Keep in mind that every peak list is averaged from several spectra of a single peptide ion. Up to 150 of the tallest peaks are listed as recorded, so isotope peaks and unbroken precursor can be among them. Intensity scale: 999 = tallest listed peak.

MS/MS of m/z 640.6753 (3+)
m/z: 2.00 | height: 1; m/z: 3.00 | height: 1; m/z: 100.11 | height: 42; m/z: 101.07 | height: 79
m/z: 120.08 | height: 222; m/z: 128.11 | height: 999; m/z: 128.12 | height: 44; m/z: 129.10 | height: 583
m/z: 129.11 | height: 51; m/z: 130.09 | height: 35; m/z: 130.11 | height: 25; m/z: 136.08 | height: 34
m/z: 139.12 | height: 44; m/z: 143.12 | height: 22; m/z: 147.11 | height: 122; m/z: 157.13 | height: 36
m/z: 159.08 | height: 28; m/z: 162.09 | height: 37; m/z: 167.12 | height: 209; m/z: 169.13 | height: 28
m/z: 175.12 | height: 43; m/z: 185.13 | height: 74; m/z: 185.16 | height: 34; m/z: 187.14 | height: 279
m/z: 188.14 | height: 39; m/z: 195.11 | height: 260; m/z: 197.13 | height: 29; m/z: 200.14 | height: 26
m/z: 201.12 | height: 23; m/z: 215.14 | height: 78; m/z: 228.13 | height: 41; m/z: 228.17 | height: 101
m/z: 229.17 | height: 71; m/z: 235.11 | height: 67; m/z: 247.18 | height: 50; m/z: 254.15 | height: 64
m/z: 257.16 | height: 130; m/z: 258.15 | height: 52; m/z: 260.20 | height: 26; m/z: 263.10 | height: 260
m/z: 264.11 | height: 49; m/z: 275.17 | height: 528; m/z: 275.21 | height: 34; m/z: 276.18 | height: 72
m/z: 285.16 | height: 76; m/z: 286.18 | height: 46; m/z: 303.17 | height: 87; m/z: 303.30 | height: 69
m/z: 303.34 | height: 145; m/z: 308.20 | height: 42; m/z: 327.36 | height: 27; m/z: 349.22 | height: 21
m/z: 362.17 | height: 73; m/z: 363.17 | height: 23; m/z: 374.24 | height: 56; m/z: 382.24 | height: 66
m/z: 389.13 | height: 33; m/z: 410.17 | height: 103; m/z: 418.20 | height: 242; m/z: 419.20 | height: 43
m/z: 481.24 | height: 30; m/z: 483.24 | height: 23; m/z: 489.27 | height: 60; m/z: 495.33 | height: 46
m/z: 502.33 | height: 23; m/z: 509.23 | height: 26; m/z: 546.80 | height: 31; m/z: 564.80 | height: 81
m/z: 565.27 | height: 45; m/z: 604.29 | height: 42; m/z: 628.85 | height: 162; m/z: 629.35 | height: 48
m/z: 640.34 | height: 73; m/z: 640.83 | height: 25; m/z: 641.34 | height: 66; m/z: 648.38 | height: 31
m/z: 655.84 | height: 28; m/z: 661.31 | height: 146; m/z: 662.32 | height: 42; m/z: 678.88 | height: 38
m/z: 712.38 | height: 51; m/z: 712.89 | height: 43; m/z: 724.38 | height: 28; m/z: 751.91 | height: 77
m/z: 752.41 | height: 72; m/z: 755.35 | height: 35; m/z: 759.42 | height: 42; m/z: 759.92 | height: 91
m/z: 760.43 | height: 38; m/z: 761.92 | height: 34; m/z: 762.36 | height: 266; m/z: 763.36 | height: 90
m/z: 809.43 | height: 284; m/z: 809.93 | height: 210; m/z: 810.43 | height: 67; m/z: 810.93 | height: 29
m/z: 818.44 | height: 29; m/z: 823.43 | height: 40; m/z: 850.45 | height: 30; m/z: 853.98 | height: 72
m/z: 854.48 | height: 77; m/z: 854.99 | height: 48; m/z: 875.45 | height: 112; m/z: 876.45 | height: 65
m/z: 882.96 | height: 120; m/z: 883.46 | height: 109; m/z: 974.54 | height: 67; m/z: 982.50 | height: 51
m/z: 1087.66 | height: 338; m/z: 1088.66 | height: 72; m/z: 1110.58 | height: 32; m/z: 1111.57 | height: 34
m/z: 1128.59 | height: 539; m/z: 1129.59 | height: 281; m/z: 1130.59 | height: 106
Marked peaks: 147.11 is y1 +K | 275.17 is y2 +Q | 374.24 is y3 +V | 489.27 is y4 +D | 604.29 is y5 +D | 661.31 is y6 +G | 762.36 is y7 +T | 875.45 is y8 +I | 1128.59 is y11 +PGV | 564.80 is y11 2+ | 628.85 is y12 2+ +K | 751.91 is y14 2+ +FV | 809.43 is y15 2+ +D | 882.96 is y16 2+ +F | 303.17 is b2 +(ac)-IF | 418.20 is b3 +D | 565.27 is b4 +F | 823.43 is b15 2+ | 129.10 is y1-H2O | 130.09 is y1-NH3 | 257.16 is y2-H2O | 258.15 is y2-NH3 | 1110.58 is y11-H2O | 1111.57 is y11-NH3 | 285.16 is b2-H2O | 128.11 is a1 | 159.08 is internal TG | 187.14 is internal IT-CO | 197.13 is internal IT-H2O | 200.14 is internal VQ-CO | 215.14 is internal IT | 228.13 is internal VQ | 228.17 is internal VK | 235.11 is internal FD-CO | 254.15 is internal PGV | 263.10 is internal FD | 362.17 is internal DFV | 382.24 is internal VKPG | 389.13 is internal TGDD | 410.17 is internal FDF | 101.07 is imm(Q) | 120.08 is imm(F) | 129.11 is a1 iso1 | 130.11 is y1-H2O iso1 | 188.14 is internal IT-CO iso1 | 264.11 is internal FD iso1 | 276.18 is y2 iso1 | 363.17 is internal DFV iso1 | 419.20 is b3 iso1 | 629.35 is y12 2+ iso1 | 662.32 is y6 iso1 | 752.41 is y14 2+ iso1 | 763.36 is y7 iso1 | 809.93 is y15 2+ iso1 | 810.43 is y15 2+ iso2 | 810.93 is y15 2+ iso3 | 876.45 is y8 iso1 | 883.46 is y16 2+ iso1 | 1129.59 is y11 iso1 | 1130.59 is y11 iso2
Peptide: (ac)-IFDFVKPGVITGDDVQK
Conf.: near certain
Calculated mass: 1919.0040 Da
Intensity explained: 72%
Bond coverage: 14 of 16
Protein's organism: Escherichia coli

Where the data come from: Origin (species): Escherichia coli. Ions fragmented via HCD.